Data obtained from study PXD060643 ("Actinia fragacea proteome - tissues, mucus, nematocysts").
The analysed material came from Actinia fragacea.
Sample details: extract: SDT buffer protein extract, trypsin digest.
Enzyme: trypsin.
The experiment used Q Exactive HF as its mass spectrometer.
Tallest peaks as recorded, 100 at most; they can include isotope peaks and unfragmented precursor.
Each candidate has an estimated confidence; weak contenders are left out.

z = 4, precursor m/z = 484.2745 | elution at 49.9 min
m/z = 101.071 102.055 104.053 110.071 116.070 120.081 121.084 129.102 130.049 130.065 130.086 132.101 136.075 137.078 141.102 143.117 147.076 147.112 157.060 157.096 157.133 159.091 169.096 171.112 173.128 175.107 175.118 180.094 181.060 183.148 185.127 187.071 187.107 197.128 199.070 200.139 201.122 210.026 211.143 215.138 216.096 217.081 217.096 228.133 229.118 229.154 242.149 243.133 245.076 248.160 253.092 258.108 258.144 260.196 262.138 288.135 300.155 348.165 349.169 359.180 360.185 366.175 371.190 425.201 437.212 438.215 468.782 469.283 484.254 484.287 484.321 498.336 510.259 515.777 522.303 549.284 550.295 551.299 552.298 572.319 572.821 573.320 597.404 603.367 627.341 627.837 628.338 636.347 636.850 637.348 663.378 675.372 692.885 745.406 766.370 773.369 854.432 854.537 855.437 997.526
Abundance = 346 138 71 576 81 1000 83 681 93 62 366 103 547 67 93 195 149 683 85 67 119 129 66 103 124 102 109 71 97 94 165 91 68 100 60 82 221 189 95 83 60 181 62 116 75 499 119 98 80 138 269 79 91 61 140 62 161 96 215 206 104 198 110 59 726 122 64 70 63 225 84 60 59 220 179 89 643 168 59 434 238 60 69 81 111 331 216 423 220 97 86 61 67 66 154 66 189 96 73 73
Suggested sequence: HDLALLQLERPVSLSDK (firm, 99%)
PTMs: none
Formula: C85H144N24O27
Calculated monoisotopic mass: 1933.0633 Da
Explained intensity: 50%
Bond coverage: 12 of 16
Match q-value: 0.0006
Neutral mass: 1933.069 Da
Order taken from the database: H1-D2, E9-R10, P11-V12, S13-L14
Marked peaks: 147.112 is y1 +K; 262.138 is y2 +D; 349.169 is y3 +S; 549.284 is y5 +SL; 745.406 is y7 +PV; 515.777 is y9²⁺ +ER; 572.319 is y10²⁺ +L; 636.347 is y11²⁺ +Q; 692.885 is y12²⁺ +L; 253.092 is b2 +HD; 366.175 is b3 +L; 437.212 is b4 +A; 550.295 is b5 +L; 663.378 is b6 +L; 129.102 is y1-H2O; 130.086 is y1-NH3; 627.341 is y11-H2O²⁺; 627.837 is y11-NH3²⁺; 348.165 is b3-H2O; 522.303 is a5; 300.155 is internal DLA; 371.190 is internal QLE; 101.071 is imm. Q; 102.055 is imm. E; 110.071 is imm. H; 438.215 is b4 iso1; 551.299 is b5 iso1; 552.298 is b5 iso2; 572.821 is y10²⁺ iso1; 573.320 is y10²⁺ iso2; 628.338 is y11-NH3²⁺ iso1; 636.850 is y11²⁺ iso1; 637.348 is y11²⁺ iso2